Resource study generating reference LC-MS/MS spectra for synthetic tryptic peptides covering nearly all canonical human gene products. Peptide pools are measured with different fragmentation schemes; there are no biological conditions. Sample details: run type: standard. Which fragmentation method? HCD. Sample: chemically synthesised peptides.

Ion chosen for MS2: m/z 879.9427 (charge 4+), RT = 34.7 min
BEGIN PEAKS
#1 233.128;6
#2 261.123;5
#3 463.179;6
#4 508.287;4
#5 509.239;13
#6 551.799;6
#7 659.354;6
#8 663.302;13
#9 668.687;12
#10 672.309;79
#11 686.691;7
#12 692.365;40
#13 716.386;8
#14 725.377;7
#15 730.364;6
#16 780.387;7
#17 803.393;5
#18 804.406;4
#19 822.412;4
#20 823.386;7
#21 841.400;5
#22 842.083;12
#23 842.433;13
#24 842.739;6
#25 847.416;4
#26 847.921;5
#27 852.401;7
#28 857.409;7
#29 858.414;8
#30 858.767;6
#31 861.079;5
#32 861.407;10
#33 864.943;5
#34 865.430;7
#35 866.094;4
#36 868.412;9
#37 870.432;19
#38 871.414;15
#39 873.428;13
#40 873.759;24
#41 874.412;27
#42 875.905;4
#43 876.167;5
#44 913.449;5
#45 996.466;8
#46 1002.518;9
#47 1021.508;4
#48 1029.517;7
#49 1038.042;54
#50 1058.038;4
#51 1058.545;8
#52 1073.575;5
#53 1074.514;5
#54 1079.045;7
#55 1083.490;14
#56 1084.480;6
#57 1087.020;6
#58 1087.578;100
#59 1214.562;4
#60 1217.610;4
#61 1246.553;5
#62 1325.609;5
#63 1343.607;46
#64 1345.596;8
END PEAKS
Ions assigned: 1087.578 b19^2+, 672.309 y11^2+, 1038.042 b18^2+, 1343.607 y11, 692.365 b18^3+, 1083.490 y9, 663.302 y11-H2O^2+, 668.687 b17^3+, 1002.518 b17^2+, 996.466 y8, 1029.517 y17^2+, 686.691 y17^3+, 780.387 y6, 1079.045 b19-NH3^2+, 725.377 b19^3+, 463.179 internal PYSD, 730.364 b13^2+, 1087.020 y18^2+, 551.799 b10^2+, 233.128 internal PY-CO, 1246.553 y10, 261.123 internal PY, 1325.609 y11-H2O, 864.943 b15^2+, 508.287 b9^2+
Leading candidate: VVHHLTTNISNQDIRFQAVPYSDTYNENIK
Estimated confidence: fairly confident, 90%
Not ruled out: nothing close
Chemical formula: C155H238N44O50
Calculated monoisotopic mass: 3515.7433 Da
Error: -0.5 ppm
Backbone bonds with an ion: 12 of 29
Measured neutral mass: 3515.742 Da
Order not fixed by the main ion series: V1-I9, N11-Q12, I14-R15, F16-Q17, D23-T24, Y25-K30